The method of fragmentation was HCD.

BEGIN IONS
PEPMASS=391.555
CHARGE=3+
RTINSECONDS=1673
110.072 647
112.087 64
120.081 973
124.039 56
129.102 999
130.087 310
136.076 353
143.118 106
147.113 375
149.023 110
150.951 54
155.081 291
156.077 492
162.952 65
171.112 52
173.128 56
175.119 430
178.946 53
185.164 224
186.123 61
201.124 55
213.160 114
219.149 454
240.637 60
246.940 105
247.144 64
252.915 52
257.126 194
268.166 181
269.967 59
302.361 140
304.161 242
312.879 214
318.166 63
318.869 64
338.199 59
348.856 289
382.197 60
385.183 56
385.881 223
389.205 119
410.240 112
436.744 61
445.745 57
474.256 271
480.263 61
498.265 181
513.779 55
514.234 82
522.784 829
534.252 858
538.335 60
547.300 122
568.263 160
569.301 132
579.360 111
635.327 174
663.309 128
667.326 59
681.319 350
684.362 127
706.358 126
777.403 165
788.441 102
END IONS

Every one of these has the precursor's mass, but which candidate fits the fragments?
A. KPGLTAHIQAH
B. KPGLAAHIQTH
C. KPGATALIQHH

B fits best. Counting the matched b and y ions gives 6 for A, 14 for B and 4 for C.

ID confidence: 99%
Fragment matches: y1 = 156.077, y2 = 257.126, y3 = 385.183, y4 = 498.265, y5 = 635.327, y5^2 = 318.166, y6 = 706.358, y7 = 777.403, y7^2 = 389.205, y8^2 = 445.745, y9^2 = 474.256, y10^2 = 522.784, y10^3 = 348.856, b6 = 538.335, b7^2 = 338.199, y4-H2O = 480.263, y8-H2O^2 = 436.744, y10-H2O^2 = 513.779, precursor-NH3^3 = 385.881, internal PGL = 268.166, internal PGLAA = 410.240, internal PGLAAH = 547.300, imm. H = 110.072